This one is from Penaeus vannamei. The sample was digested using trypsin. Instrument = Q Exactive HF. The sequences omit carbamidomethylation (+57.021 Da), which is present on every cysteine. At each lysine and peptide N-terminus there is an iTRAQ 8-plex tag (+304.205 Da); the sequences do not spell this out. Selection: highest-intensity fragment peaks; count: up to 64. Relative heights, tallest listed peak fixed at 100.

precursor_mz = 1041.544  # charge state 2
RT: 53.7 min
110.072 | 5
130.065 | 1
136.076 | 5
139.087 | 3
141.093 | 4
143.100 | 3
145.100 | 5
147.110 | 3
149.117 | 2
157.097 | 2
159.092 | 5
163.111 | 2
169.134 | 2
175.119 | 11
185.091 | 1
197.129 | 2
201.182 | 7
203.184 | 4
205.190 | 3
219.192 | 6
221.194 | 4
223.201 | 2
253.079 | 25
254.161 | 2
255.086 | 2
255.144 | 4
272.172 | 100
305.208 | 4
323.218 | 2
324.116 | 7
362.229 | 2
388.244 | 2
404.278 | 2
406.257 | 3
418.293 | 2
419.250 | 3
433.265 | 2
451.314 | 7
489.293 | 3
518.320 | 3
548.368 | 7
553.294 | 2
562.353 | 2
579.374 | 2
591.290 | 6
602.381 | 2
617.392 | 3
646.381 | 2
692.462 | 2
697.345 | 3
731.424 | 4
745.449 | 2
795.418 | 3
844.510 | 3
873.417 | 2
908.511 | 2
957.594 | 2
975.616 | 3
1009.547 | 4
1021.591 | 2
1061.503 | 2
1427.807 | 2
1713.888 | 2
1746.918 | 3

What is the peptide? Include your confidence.
TM[Oxidation]LELINQLDGFDPR
Confidence in the match: very strong

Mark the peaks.
272.172 is y2, 175.119 is y1, 591.290 is y5, 255.144 is y2-NH3, 1009.547 is precursor-CH4SO++, 731.424 is b4-CH4SO, 795.418 is b4, 1746.918 is b13-CH4SO, 406.257 is b1, 844.510 is b5-CH4SO, 957.594 is b6-CH4SO, 553.294 is b2, 254.161 is y2-H2O, 908.511 is b5, 1021.591 is b6, 1427.807 is b10-CH4SO, 1061.503 is y9, 602.381 is b3-CH4SO

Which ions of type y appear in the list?
y1, y2, y5 and y9.

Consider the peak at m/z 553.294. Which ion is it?
The peak at m/z 553.294 is b2: the first 2 residues (TM), charge 1+.

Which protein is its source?
26S proteasome regulatory subunit 7 (C7M84_002649, A0A3R7MC01), residues 305 to 319.

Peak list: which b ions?
b1, b2, b4, b5 and b6.